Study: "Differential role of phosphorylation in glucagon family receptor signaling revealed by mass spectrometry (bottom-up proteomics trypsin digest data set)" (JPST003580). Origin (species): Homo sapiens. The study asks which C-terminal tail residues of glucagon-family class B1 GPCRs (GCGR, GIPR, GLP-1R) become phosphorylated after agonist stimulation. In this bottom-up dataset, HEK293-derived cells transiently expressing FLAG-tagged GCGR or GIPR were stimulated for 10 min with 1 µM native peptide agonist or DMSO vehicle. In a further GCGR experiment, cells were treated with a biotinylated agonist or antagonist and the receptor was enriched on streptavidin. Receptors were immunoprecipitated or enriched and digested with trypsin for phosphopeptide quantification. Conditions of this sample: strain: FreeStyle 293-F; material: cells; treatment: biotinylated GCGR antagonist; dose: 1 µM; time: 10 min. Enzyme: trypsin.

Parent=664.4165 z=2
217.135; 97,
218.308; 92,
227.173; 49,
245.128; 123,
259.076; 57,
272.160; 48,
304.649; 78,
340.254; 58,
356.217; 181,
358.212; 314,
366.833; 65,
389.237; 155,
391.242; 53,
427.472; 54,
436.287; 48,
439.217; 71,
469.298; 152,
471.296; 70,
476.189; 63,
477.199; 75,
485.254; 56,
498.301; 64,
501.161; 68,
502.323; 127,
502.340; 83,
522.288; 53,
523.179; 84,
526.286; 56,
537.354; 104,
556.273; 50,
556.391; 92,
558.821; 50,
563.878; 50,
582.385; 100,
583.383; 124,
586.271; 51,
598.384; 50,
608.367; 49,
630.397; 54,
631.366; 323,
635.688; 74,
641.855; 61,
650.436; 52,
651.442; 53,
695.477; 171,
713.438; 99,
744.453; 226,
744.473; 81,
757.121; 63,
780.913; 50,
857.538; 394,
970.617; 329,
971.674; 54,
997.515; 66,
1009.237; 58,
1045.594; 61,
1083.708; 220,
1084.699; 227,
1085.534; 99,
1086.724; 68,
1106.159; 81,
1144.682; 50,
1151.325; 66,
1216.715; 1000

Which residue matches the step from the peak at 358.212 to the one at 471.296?
The step is 113.084; leucine or isoleucine (L/I) has residue mass 113.084 and matches it.

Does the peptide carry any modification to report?
No, there is none to report.

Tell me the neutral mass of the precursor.
1326.818 Da, calculated as (m/z − 1.00728) × 2.

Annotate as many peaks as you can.
y3 = 389.237; y4 = 502.323; y5 = 631.366; y6 = 744.453; y7 = 857.538; y8 = 970.617; y9 = 1083.708; b2 = 245.128; b3 = 358.212; b4 = 471.296; a2 = 217.135; internal IIE = 356.217; internal IIIE = 469.298

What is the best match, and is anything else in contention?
{"MIIIIIEIIEK": "99%"}

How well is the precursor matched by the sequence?
Error -0.9 ppm vs. calculated m/z 664.4171.